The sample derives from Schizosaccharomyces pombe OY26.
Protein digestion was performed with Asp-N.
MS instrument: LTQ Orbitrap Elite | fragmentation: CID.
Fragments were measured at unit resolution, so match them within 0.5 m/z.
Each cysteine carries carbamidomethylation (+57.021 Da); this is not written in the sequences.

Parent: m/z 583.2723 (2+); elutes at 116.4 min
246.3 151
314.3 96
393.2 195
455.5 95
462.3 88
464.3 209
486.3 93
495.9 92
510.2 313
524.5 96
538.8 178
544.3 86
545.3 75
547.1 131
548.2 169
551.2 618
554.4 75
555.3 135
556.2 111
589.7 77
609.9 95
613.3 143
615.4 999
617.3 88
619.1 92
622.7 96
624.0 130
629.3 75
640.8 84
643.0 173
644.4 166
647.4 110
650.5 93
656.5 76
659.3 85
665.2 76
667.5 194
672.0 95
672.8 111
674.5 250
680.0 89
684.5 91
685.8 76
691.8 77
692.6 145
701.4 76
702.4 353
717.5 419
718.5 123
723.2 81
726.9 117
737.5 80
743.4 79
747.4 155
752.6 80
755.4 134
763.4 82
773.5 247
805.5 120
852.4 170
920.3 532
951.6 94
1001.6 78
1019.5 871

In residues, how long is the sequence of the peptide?
It has 12 residues.

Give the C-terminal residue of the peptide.
Alanine, symbol A.

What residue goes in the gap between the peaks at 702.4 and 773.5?
A residue mass of 71.0, that of alanine (A), matches the observed gap of 71.1.

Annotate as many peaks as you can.
y3 at 246.3 | b3 at 314.3 | y4 at 393.2 | y5 at 464.3 | b5 at 544.3 | y6 at 551.2 | b6 at 615.4 | b7 at 702.4 | y8 at 737.5 | b8-H2O at 755.4 | b8 at 773.5 | y9 at 852.4 | b9 at 920.3 | b10-H2O at 1001.6 | b10 at 1019.5

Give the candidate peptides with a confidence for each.
DVVDDASAFVGA
Match confidence: 0.99